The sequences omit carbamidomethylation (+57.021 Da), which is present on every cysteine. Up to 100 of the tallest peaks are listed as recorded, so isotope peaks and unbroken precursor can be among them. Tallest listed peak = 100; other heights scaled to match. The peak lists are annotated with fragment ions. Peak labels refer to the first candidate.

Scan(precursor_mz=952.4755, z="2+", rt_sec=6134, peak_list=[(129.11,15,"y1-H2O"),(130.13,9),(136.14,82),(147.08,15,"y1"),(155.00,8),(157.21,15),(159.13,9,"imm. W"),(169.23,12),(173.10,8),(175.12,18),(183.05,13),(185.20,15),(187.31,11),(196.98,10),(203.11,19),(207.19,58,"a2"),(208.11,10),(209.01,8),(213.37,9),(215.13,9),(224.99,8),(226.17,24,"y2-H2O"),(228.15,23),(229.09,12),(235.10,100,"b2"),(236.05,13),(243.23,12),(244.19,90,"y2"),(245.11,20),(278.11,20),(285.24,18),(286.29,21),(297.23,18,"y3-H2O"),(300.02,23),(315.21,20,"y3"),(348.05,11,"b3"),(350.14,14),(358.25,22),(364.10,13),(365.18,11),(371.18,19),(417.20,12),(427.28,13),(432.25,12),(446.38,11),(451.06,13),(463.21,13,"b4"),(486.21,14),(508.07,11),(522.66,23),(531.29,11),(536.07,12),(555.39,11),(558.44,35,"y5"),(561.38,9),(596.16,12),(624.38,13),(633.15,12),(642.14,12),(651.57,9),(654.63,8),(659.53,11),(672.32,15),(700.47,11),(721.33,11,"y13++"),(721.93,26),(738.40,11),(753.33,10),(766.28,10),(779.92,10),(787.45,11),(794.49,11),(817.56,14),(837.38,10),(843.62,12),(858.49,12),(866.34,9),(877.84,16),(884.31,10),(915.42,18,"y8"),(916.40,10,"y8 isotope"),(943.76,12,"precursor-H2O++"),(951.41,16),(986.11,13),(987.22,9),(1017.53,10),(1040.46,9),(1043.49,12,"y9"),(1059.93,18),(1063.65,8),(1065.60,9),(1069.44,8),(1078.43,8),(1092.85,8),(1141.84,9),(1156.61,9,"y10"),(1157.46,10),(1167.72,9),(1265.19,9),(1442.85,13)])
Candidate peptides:
  YAIDPSTLQDELGWAPK, firm, 99%
PTMs: none; Calculated mass: 1902.9363 Da; Backbone bonds with an ion: 10 of 16; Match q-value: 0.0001; Protein: dTDP-glucose 4,6-dehydratase (rmlB, A0QSK6); Protein positions: 277-293; Protein's organism: Mycolicibacterium smegmatis; Neutral mass: 1902.936 Da; Order taken from the database: Y1-A2, P5-T7, D10-L12, G13-W14

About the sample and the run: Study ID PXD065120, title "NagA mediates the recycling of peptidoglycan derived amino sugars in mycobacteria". The sample derives from Mycolicibacterium smegmatis. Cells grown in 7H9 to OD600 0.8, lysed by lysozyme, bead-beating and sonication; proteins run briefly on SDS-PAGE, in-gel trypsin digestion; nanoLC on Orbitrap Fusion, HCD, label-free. For digestion, trypsin was used. Recorded on Orbitrap Fusion. Fragment tolerance: 0.5 m/z.